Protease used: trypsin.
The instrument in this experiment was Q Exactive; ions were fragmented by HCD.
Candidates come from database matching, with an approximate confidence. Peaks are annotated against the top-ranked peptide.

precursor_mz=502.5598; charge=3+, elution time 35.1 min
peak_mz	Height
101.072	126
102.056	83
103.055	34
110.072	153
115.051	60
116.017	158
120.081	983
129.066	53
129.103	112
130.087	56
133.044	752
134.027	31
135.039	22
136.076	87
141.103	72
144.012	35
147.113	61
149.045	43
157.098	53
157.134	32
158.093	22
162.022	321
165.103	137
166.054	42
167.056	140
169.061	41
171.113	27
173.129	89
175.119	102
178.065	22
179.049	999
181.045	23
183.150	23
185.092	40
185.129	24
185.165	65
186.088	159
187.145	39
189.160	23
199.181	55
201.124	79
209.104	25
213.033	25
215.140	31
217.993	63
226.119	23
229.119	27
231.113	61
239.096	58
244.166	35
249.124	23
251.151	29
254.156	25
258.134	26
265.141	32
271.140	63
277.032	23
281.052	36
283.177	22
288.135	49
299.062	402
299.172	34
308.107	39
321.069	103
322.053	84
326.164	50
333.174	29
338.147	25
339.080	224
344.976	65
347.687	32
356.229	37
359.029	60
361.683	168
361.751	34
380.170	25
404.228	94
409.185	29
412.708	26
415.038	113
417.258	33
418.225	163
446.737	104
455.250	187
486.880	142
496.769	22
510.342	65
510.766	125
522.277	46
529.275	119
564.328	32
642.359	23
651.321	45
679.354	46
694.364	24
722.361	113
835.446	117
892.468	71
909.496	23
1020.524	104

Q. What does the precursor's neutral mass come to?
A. 1504.658 Da = 3 × (m/z − 1.00728).

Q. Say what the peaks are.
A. 101.072 -> immonium Q; 102.056 -> immonium E; 110.072 -> immonium H; 120.081 -> immonium F; 133.044 -> immonium C(cam); 179.049 -> y1; 299.172 -> LGQ internal; 321.069 -> y2-H2O; 326.164 -> b5++; 338.147 -> AHE internal; 339.080 -> y2; 361.683 -> b6++; 409.185 -> AAHE internal; 418.225 -> b7++; 446.737 -> b8++; 510.766 -> b9++; 522.277 -> b4; 651.321 -> b5; 694.364 -> a6; 722.361 -> b6; 835.446 -> b7; 892.468 -> b8; 1020.524 -> b9

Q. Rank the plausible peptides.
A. K[GG]AAHEALGQFC[Carbamidomethyl]C[Carbamidomethyl]
Confidence: 0.99

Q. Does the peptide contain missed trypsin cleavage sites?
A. None present.

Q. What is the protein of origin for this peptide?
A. Importin-4 (IPO4, Q8TEX9), residues 715 to 726.

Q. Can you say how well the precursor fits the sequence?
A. Error in ppm: +1.6 (calculated m/z 502.5590).